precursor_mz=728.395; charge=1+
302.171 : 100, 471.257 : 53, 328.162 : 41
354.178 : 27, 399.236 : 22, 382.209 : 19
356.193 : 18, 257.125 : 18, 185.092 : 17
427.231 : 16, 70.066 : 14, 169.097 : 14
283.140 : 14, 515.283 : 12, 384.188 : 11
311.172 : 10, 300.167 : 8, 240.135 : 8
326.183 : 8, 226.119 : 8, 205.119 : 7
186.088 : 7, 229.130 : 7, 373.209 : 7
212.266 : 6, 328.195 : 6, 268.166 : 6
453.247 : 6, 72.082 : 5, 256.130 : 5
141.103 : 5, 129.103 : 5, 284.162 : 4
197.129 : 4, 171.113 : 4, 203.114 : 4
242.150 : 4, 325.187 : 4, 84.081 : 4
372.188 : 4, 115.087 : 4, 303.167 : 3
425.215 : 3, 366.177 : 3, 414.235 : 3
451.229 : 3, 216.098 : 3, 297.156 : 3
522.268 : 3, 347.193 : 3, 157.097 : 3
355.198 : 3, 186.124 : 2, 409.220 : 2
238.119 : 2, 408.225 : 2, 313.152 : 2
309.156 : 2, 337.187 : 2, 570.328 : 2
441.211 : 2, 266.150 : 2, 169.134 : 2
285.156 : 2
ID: AVAGGAPSV (confidence 0.98)
Calculated monoisotopic mass: 727.3865 Da; Explained intensity: 44%; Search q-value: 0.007; Observed mass: 727.388 Da; Order not fixed by the main ion series: A1-V2, S8-V9
Assigned peaks:
m/z 70.07: Imm-P
m/z 72.08: Imm-V
m/z 171.11: b2
m/z 186.09: AGG internal
m/z 205.12: y2
m/z 226.12: GAP internal
m/z 238.12: APS-H2O internal
m/z 242.15: b3
m/z 256.13: APS internal
m/z 257.13: AGGA internal
m/z 283.14: GGAP internal
m/z 284.16: y3-H2O
m/z 285.16: VAGG internal
m/z 302.17: y3
m/z 313.15: GAPS internal
m/z 355.20: y4-H2O
m/z 356.19: b5
m/z 373.21: y4
m/z 399.24: a6
m/z 409.22: b6-H2O
m/z 427.23: b6

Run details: The sample was taken from Homo sapiens. Conditions of this sample: strain: HAP1; material: cultured cells; extract: HLA class I immunopeptides (W6/32 immunoprecipitation). Digestion enzyme: none used. The instrument in this experiment was Q Exactive HF; ions were fragmented by HCD.